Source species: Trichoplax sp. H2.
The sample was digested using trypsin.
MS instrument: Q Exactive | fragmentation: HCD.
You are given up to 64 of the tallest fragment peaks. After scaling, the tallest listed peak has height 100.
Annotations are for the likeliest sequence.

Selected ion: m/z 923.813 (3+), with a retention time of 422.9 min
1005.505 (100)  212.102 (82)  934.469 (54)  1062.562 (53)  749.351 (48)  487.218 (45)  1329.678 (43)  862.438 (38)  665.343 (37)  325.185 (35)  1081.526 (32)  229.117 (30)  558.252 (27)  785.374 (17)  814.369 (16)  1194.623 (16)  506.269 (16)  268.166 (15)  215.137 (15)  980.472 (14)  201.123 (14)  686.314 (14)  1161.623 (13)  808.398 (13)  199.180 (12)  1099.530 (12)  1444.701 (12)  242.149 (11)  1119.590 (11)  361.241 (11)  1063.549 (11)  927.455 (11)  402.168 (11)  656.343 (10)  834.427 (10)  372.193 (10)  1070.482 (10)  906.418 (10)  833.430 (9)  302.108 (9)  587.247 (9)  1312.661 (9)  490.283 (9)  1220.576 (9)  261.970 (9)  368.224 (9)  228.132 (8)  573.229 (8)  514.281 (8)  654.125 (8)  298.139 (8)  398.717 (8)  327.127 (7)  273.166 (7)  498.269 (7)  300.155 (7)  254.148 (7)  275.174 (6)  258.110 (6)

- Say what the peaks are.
  - y3, 361.24
- y4, 490.28
- y7, 833.43
- y8, 934.47
- y9, 1005.51
- y12, 1329.68
- y12^2, 665.34
- y13, 1444.70
- b5, 587.25
- b6, 686.31
- b7, 814.37
- b8, 927.46
- b10, 1099.53
- y12-NH3, 1312.66
- y12-H2O^2, 656.34
- b9-H2O, 980.47
- b10-H2O, 1081.53
- b11-H2O, 1194.62
- internal PNI, 325.19
- internal DPN, 327.13

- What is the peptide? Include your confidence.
  IGDDWVQLATLLDPNIATDDIELTK
Assignment confidence: near certain, 99%

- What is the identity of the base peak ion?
  m/z 1005.505 is y9: the last 9 residues (ATDDIELTK), charge 1+.

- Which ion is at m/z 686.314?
  Assignment for m/z 686.314: b6, i.e. the first 6 residues (IGDDWV), charge 1+.

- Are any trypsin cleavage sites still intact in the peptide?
  Missed cleavages: none.

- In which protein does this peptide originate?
  Death domain-containing protein (TRIADDRAFT_52784, B3RKB6, Trichoplax adhaerens), residues 1938 to 1962.